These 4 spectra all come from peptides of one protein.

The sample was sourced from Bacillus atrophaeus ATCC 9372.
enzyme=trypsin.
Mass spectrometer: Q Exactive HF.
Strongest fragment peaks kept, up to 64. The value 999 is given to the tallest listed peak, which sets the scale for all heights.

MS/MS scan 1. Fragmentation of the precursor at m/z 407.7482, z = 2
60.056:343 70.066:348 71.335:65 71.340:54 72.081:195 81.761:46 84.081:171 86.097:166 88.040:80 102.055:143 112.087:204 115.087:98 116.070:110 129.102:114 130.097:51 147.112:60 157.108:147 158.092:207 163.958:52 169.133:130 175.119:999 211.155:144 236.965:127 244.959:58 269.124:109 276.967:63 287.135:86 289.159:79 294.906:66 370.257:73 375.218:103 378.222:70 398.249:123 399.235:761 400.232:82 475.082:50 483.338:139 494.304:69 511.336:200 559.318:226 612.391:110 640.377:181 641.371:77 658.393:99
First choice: RVAALER 99%
Peak identities:
* 175.119 = y(1)+
* 559.318 = y(5)+
* 658.393 = y(6)+
* 398.249 = b(4)+
* 511.336 = b(5)+
* 640.377 = b(6)+
* 157.108 = y(1)-H2O+
* 158.092 = y(1)-NH3+
* 287.135 = y(2)-NH3+
* 641.371 = y(6)-NH3+
* 494.304 = b(5)-NH3+
* 370.257 = a(4)+
* 483.338 = a(5)+
* 399.235 = precursor-NH3++
* 72.081 = Imm-V
* 86.097 = Imm-L/I
* 102.055 = Imm-E
* 112.087 = Imm-R-NH3

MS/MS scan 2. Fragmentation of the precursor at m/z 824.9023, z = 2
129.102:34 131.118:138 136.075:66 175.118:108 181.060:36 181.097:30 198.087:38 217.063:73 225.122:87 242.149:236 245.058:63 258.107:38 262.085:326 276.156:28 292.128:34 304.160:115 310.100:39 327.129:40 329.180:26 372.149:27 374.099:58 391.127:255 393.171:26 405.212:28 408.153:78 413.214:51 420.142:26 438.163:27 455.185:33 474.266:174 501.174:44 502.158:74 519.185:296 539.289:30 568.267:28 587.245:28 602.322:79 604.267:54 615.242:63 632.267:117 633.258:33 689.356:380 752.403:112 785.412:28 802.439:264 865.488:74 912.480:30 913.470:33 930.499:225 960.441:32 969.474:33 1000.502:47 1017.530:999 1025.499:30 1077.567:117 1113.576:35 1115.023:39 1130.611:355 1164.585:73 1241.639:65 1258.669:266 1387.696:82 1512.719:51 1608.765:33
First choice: M[+15.9949]NEQISQLSQGIER 99%
Peak identities:
* 175.118 = y(1)+
* 304.160 = y(2)+
* 474.266 = y(4)+
* 602.322 = y(5)+
* 689.356 = y(6)+
* 802.439 = y(7)+
* 930.499 = y(8)+
* 1017.530 = y(9)+
* 1130.611 = y(10)+
* 1258.669 = y(11)+
* 262.085 = b(2)+
* 391.127 = b(3)+
* 519.185 = b(4)+
* 632.267 = b(5)+
* 960.441 = b(8)+
* 785.412 = y(7)-NH3+
* 912.480 = y(8)-H2O+
* 913.470 = y(8)-NH3+
* 1000.502 = y(9)-NH3+
* 1113.576 = y(10)-NH3+
* 1241.639 = y(11)-NH3+
* 198.087 = b(2)-CH4SO+
* 245.058 = b(2)-NH3+
* 327.129 = b(3)-CH4SO+
* 374.099 = b(3)-NH3+
* 455.185 = b(4)-CH4SO+
* 501.174 = b(4)-H2O+
* 502.158 = b(4)-NH3+
* 568.267 = b(5)-CH4SO+
* 615.242 = b(5)-NH3+
* 242.149 = int. QI
* 258.107 = int. EQ
* 329.180 = int. QIS
* 372.149 = int. NEQ

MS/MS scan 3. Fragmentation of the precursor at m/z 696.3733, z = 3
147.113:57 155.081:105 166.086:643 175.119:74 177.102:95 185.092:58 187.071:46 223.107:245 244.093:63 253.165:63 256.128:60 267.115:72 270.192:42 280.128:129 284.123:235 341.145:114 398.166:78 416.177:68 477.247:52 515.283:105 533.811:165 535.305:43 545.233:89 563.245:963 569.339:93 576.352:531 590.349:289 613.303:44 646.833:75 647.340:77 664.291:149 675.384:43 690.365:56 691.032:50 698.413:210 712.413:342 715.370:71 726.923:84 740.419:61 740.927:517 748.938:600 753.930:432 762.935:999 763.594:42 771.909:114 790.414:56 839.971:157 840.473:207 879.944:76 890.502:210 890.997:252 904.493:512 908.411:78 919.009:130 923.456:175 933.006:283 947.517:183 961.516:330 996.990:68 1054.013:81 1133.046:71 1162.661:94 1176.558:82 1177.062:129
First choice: LRAVENRLNIPFTPGEGGF 99%
Peak identities:
* 166.086 = y(1)+
* 223.107 = y(2)+
* 280.128 = y(3)+
* 563.245 = y(6)+
* 664.291 = y(7)+
* 908.411 = y(9)+
* 270.192 = b(2)+
* 569.339 = b(5)+
* 533.811 = b(9)++
* 590.349 = b(10)++
* 712.413 = b(12)++
* 762.935 = b(13)++
* 839.971 = b(15)++
* 904.493 = b(16)++
* 933.006 = b(17)++
* 961.516 = b(18)++
* 545.233 = y(6)-H2O+
* 253.165 = b(2)-NH3+
* 1162.661 = b(10)-NH3+
* 753.930 = b(13)-H2O++
* 690.365 = precursor-H2O+++
* 155.081 = int. PG
* 187.071 = int. GE
* 244.093 = int. EN
* 256.128 = int. TPG
* 284.123 = int. PGE
* 341.145 = int. PGEG
* 398.166 = int. PGEGG
* 840.473 = b(15)++ isotope

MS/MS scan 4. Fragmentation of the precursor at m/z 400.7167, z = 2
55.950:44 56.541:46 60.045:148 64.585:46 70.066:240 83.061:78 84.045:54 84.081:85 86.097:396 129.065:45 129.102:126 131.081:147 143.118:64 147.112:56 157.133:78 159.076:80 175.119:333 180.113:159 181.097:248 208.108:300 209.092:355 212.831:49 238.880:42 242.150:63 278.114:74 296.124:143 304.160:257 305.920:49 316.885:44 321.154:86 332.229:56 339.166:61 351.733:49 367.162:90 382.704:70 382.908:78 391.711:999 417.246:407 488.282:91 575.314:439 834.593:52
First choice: QPSALER 99%
Peak identities:
* 175.119 = y(1)+
* 304.160 = y(2)+
* 417.246 = y(3)+
* 488.282 = y(4)+
* 575.314 = y(5)+
* 208.108 = b(2)-H2O+
* 209.092 = b(2)-NH3+
* 296.124 = b(3)-NH3+
* 367.162 = b(4)-NH3+
* 391.711 = precursor-H2O++
* 131.081 = int. SA-CO
* 159.076 = int. SA
* 60.045 = Imm-S
* 70.066 = Imm-P
* 84.045 = Imm-E-H2O
* 86.097 = Imm-L/I

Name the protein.
Spore coat protein (Inner coat) (BATR1942_17800, A0ABM5M2W8).

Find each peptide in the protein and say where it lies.
QPSALER (40-46), RVAALER (47-53), MNEQISQLSQGIER (79-92), LRAVENRLNIPFTPGEGGF (104-122).

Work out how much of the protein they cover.
They cover 47 of 122 residues (39%).